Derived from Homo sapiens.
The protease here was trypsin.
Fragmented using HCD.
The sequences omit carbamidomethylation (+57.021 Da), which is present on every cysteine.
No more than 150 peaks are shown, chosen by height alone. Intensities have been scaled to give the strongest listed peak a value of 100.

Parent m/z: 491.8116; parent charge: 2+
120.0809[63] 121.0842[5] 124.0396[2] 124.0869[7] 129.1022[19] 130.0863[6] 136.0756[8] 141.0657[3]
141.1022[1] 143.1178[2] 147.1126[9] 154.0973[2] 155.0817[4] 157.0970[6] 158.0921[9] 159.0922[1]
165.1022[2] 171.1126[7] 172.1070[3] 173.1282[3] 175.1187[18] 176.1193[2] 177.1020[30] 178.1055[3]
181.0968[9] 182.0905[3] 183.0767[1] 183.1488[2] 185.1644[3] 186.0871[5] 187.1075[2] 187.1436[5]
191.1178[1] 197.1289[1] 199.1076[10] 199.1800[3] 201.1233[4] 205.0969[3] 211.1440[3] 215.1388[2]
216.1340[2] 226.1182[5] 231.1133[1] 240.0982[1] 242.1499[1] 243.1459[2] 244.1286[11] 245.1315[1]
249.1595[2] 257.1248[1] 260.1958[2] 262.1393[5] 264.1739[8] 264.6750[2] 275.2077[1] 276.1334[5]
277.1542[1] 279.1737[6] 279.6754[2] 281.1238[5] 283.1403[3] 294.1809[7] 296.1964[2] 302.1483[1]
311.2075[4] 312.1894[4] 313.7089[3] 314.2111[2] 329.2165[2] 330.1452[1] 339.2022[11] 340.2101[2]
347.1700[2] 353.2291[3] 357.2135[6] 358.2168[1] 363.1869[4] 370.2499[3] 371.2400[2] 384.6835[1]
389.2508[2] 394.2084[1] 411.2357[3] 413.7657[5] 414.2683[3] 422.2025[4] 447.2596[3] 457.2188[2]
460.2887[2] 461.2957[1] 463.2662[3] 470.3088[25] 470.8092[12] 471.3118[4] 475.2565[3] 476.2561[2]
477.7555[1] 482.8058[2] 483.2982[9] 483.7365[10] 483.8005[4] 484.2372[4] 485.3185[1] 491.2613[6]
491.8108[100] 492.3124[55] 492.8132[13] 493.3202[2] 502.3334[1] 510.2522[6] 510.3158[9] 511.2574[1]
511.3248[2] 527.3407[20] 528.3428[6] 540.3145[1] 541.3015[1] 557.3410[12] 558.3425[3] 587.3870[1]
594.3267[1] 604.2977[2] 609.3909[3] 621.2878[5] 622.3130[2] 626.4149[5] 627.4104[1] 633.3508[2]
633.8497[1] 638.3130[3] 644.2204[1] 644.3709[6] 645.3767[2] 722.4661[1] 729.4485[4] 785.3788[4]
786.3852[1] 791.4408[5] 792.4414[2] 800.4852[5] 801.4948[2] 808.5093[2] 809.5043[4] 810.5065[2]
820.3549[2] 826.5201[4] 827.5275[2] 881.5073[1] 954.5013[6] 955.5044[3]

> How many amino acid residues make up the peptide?
Peptide length = 8 residues.

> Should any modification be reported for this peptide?
Yes, as follows: carbamylation on the N-terminus.

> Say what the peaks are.
175.1187 is y1, 527.3407 is y4, 264.1739 is y4++, 626.4149 is y5, 313.7089 is y5++, 370.2499 is y6++, 826.5201 is y7, 413.7657 is y7++, 157.0970 is b1, 244.1286 is b2, 357.2135 is b3, 808.5093 is b7, 158.0921 is y1-NH3, 510.3158 is y4-NH3, 722.4661 is y6-NH3, 809.5043 is y7-NH3, 226.1182 is b2-H2O, 339.2022 is b3-H2O, 129.1022 is a1, 216.1340 is a2, 329.2165 is a3, 482.8058 is prec-H2O++, 483.2982 is prec-NH3++, 491.8108 is prec++, 296.1964 is int(VPV), 353.2291 is int(PVR), 245.1315 is b2 isotope, 264.6750 is y4++ isotope, 314.2111 is y5++ isotope, 358.2168 is b3 isotope, 414.2683 is y7++ isotope, 483.8005 is prec-NH3++ isotope, 492.3124 is prec++ isotope, 492.8132 is prec++ 2nd isotope, 528.3428 is y4 isotope, 810.5065 is y7-NH3 isotope, 827.5275 is y7 isotope

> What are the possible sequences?
[+43.0058]-LSIVPVRR (85%)

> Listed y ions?
y1, y4, y5, y6 and y7.

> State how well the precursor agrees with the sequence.
The computed m/z is 491.8115; the error is therefore +0.3 ppm.

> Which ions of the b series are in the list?
b1, b2, b3 and b7.